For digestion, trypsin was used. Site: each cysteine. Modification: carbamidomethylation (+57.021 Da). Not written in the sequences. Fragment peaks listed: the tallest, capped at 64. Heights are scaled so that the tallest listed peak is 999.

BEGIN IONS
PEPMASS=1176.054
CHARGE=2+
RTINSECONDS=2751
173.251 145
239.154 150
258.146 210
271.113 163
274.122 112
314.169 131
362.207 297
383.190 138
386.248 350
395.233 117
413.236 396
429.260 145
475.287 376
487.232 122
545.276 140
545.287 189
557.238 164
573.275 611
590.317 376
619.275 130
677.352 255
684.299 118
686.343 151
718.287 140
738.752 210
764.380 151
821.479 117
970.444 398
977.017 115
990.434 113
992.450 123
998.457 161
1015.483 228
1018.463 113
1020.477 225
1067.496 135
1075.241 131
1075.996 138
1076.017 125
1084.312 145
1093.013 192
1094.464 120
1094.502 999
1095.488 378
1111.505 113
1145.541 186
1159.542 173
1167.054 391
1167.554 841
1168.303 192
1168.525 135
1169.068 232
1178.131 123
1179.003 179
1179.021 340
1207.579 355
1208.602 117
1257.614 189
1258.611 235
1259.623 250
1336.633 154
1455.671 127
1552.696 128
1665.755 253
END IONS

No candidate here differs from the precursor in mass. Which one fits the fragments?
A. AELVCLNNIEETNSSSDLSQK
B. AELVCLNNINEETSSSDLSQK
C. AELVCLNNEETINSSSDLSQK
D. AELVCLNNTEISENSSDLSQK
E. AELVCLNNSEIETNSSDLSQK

Selected: D, AELVCLNNTEISENSSDLSQK.

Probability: 99%
Ions assigned: 258.146 = y2-17; 274.122 = internal CL; 314.169 = b3; 362.207 = y3; 395.233 = b4-18; 413.236 = b4; 475.287 = y4; 487.232 = internal VCLN; 545.276 = a5; 573.275 = b5; 590.317 = y5; 677.352 = y6; 686.343 = b6; 764.380 = y7; 990.434 = y9-17; 998.457 = b9-17; 1015.483 = b9; 1067.496 = y19-17^2; 1076.017 = y19^2; 1094.502 = y10; 1167.054 = parent-18^2; 1167.554 = parent-17^2; 1207.579 = y11; 1257.614 = b11; 1258.611 = b11 iso1; 1259.623 = b11 iso2; 1336.633 = y12; 1455.671 = b13-18; 1665.755 = y15